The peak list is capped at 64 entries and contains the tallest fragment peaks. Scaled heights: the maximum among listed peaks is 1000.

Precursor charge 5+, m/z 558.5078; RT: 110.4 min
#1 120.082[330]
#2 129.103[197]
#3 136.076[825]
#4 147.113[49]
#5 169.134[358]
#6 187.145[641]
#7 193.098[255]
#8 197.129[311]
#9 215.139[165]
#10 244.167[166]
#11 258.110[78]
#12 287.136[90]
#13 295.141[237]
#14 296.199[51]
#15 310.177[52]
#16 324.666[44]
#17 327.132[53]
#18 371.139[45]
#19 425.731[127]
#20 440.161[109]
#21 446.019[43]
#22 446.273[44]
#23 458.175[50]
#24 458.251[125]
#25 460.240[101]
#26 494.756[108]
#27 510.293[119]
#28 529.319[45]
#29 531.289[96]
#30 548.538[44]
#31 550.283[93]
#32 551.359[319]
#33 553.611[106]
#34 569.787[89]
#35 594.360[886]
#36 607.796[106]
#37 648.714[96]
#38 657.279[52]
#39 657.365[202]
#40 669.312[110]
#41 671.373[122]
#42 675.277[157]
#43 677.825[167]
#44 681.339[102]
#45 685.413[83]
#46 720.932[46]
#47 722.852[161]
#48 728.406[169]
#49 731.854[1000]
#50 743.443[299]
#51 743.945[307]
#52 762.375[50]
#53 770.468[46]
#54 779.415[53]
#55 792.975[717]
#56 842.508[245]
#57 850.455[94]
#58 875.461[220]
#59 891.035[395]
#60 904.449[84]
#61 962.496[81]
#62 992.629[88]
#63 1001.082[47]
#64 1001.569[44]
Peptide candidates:
1. EGAMSAQLGYPVVGWHIANKKPPLPK: very likely, 90%
Molecular formula: C129H202N34O33S; Calculated mass: 2787.4894 Da; Explained intensity: 43%; Cleavages seen: 12 of 25; Taxon: Homo sapiens; Order not fixed by the main ion series: E1-A3, M4-Q7, G14-I17, A18-K21, P22-L24
Fragment assignments: y1-H2O+ 129.10 | imm. Y 136.08 | y1+ 147.11 | y2+ 244.17 | b3+ 258.11 | internal SAQ 287.14 | internal PVV 296.20 | b4-H2O+ 371.14 | b5-H2O+ 458.18 | y5+ 551.36 | y16+++ 594.36 | y17+++ 648.71 | b7+ 675.28 | y13++ 743.44 | y13++ 13C 743.95 | y14++ 792.98 | y15++ 842.51 | y16++ 891.04 | y9+ 992.63 | y18++ 1001.08

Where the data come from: The sample was sourced from Homo sapiens. The study compares the secreted proteins (secretome) of parental MDA-MB-231 breast cancer cells and a bone-tropic subclone (1833). Both were grown under normoxia or hypoxia for 24 h. Conditioned media were analysed by label-free proteomics (two repeats) and by SILAC with standard and reverse labelling (two repeats). Serum-free conditioned medium was filtered, concentrated (10 kDa cutoff), dissolved in urea/thiourea, reduced, alkylated, trypsin digested and desalted on C18 StageTips. 4 h gradient on a 50 cm C18 EasySpray column, Q Exactive top10 DDA. Sample details: strain: MDA-MB-231 bone tropic 1833 subclone; material: conditioned medium (secretome); treatment: hypoxia (1% oxygen); time: 24 h; medium: serum-free DMEM; method: label-free. Proteolytic enzyme: trypsin. The method of fragmentation was HCD.